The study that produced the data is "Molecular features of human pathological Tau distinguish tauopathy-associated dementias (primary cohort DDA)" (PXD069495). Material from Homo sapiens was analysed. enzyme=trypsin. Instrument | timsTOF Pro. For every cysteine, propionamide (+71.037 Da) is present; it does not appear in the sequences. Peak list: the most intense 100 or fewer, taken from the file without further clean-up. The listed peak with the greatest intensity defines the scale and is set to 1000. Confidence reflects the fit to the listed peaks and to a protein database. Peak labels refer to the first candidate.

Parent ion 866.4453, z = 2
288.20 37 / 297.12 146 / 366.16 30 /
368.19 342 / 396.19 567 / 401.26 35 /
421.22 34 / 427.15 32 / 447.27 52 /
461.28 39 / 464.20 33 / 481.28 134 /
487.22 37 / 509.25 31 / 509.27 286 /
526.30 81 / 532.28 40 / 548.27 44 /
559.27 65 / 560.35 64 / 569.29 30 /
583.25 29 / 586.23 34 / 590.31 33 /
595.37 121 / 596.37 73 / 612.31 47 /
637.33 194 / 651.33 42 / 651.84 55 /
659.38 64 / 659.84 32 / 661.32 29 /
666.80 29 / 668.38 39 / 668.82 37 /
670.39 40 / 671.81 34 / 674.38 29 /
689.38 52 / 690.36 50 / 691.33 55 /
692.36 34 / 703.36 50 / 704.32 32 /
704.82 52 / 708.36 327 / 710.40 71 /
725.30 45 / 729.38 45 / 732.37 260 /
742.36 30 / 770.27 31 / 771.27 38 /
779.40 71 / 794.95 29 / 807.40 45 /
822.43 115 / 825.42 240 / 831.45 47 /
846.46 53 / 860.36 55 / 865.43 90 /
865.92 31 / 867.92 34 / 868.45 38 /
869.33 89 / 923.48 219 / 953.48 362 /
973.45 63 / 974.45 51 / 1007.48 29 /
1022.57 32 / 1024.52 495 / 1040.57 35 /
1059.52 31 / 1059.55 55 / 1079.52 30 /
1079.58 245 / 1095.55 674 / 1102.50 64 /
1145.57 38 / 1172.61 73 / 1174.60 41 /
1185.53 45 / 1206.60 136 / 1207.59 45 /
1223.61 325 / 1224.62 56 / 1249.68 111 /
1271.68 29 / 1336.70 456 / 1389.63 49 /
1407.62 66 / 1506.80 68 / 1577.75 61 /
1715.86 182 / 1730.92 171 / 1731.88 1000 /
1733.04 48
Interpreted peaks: 288.20 [y2 +LR] | 595.37 [y5 +LGH] | 710.40 [y6 +D] | 825.42 [y7 +D] | 953.48 [y8 +Q] | 1024.52 [y9 +A] | 1095.55 [y10 +A] | 548.27 [y10++] | 1223.61 [y11 +Q] | 612.31 [y11++] | 1336.70 [y12 +L] | 1506.80 [y14 +AV] | 297.12 [b3 +[Gln->pyro-Glu]-QNA] | 396.19 [b4 +V] | 509.27 [b5 +L] | 637.33 [b6 +Q] | 708.36 [b7 +A] | 779.40 [b8 +A] | 807.40 [y7-H2O] | 1007.48 [y9-NH3] | 1206.60 [y11-NH3] | 659.84 [y12-H2O++] | 690.36 [b7-H2O] | 691.33 [b7-NH3] | 368.19 [a4] | 1731.88 [precursor] | 596.37 [y5 isotope] | 1224.62 [y11 isotope]
Possible sequences:
#1 [Gln->pyro-Glu]-QNAVLQAAQDDLGHLR - 99%
Chemical formula: C73H118N24O25 | Monoisotopic mass: 1730.8700 Da | Matched intensity: 60% | Bonds covered: 11 of 15 | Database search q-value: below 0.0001 | Protein match: Rab GTPase-binding effector protein 1 (RABEP1, Q15276) | Protein positions: 60-75 | Order taken from the database: Q1-N2, L12-H14, L15-R16